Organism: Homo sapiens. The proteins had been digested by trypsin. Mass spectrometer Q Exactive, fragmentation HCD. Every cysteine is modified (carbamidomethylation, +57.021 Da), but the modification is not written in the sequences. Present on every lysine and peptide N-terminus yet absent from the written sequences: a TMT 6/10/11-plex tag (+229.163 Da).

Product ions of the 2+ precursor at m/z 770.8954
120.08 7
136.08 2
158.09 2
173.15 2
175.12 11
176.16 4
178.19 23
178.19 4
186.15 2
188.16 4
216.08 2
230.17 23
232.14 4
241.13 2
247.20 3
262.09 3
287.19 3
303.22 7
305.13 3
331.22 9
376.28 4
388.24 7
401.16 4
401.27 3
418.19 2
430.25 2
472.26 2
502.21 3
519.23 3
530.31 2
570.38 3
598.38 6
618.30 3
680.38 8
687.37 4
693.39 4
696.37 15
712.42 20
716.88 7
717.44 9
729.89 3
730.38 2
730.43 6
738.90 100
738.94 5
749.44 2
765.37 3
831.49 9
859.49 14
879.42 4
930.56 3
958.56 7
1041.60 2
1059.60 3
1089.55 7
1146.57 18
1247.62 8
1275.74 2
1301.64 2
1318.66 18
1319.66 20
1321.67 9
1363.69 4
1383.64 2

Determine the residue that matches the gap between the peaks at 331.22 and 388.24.
The observed gap, 57.02, agrees with the residue mass of glycine (G), 57.02.

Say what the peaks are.
175.12: y1+; 331.22: b1+; 388.24: b2+; 598.38: b4+; 712.42: b5+; 859.49: b6+; 958.56: b7+; 1059.60: b8+; 158.09: y1-NH3+; 305.13: y2-NH3+; 418.19: y3-CH4SO+; 519.23: y4-CH4SO+; 618.30: y5-CH4SO+; 765.37: y6-CH4SO+; 879.42: y7-CH4SO+; 1089.55: y9-CH4SO+; 1146.57: y10-CH4SO+; 1041.60: b8-H2O+; 303.22: a1+; 570.38: a4+; 831.49: a6+; 930.56: a7+; 738.90: precursor-CH4SO++; 472.26: internal PLNF; 120.08: imm(F); 230.17: whole tag

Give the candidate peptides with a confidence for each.
* TGPLNFVTCM(+15.99)R: 99%

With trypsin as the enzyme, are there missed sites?
There are none.